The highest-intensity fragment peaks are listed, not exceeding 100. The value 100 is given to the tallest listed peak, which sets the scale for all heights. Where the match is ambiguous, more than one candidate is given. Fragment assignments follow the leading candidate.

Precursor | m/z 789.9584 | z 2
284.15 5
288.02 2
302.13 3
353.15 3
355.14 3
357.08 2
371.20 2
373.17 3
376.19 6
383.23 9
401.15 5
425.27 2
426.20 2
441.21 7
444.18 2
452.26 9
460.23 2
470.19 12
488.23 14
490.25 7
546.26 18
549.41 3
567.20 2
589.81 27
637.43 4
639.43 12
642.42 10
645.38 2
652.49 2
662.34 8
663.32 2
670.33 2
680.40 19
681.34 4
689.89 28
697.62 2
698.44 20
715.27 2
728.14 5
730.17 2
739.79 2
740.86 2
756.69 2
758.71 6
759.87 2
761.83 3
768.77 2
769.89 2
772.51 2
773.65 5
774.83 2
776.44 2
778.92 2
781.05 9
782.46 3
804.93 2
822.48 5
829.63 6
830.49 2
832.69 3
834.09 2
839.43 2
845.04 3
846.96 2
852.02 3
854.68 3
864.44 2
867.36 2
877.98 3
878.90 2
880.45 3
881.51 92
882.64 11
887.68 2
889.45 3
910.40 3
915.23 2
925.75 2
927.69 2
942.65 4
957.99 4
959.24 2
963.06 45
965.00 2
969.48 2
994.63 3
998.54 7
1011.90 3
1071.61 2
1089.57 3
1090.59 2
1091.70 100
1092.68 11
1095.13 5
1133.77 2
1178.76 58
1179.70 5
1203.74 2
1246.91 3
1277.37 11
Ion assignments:
- 376.19: y1
- 490.25: y2
- 637.43: y3
- 881.51: y5
- 994.63: y6
- 1091.70: y7
- 546.26: y7(2+)
- 1178.76: y8
- 589.81: y8(2+)
- 639.43: y9(2+)
- 689.89: y10(2+)
- 302.13: b3
- 401.15: b4
- 488.23: b5
- 698.44: b7
- 942.65: b9
- 1089.57: b10
- 284.15: b3-H2O
- 383.23: b4-H2O
- 470.19: b5-H2O
- 680.40: b7-H2O
- 373.17: a4
- 781.05: prec-H2O(2+)
- 681.34: b7-H2O+i
- 882.64: y5+i
- 1090.59: b10+i
- 1092.68: y7+i
- 1179.70: y8+i
Ranking: {"SITVSPIPFFNK(+229.16)": "near certain"}
Modified residues: a TMT 6/10/11-plex tag on K12 | Formula: C73[13C]4H120N15[15N]O19 | Theoretical neutral mass: 1577.9020 Da | Mass error: +0.1 ppm | Explained intensity: 66% | Protein: Auxilin (DNAJC6, O75061) | Organism: Homo sapiens | Measured neutral mass: 1577.902 Da | Order not fixed by the main ion series: S1-I2, P8-F9

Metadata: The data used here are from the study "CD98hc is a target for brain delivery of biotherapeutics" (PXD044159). The sample was obtained from Homo sapiens. The proteins were cleaved with trypsin. Fragmentation by CID; spectra measured on Orbitrap Fusion. The fragment scans are low resolution (about ±0.5 m/z).